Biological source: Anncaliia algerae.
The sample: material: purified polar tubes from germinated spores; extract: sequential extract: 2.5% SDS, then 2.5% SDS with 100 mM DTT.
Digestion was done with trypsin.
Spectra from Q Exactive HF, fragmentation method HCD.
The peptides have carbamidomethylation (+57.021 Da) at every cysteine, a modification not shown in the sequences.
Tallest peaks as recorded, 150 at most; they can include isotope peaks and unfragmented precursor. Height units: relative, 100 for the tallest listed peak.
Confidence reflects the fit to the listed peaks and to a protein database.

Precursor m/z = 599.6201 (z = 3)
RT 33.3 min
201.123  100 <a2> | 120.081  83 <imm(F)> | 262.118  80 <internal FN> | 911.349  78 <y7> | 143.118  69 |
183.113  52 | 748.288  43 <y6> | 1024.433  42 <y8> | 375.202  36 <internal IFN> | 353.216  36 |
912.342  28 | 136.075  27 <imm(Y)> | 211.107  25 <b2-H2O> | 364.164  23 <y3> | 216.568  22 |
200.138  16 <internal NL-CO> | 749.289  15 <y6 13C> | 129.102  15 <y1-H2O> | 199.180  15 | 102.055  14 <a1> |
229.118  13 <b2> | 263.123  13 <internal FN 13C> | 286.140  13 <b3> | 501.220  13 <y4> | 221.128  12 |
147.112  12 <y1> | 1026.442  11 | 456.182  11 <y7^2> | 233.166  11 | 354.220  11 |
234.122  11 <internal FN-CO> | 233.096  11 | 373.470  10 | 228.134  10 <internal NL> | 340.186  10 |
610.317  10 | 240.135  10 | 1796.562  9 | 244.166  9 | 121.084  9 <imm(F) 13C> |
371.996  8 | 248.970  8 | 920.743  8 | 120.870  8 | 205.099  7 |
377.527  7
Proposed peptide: EVGIFNLLYSCHGCK, probability 0.99
Chemical formula: C79H121N21O23S2
Monoisotopic mass: 1795.8386 Da
Mass error: -0.1 ppm
Intensity explained: 65%
Bonds covered: 8 of 14
Protein: DUF866 domain-containing protein (H312_00304, A0A059F5N4)
Position in protein: 51-65
Taxon: Anncaliia algerae
Order not fixed by the main ion series: E1-V2, I4-L7, S10-C11, G13-C14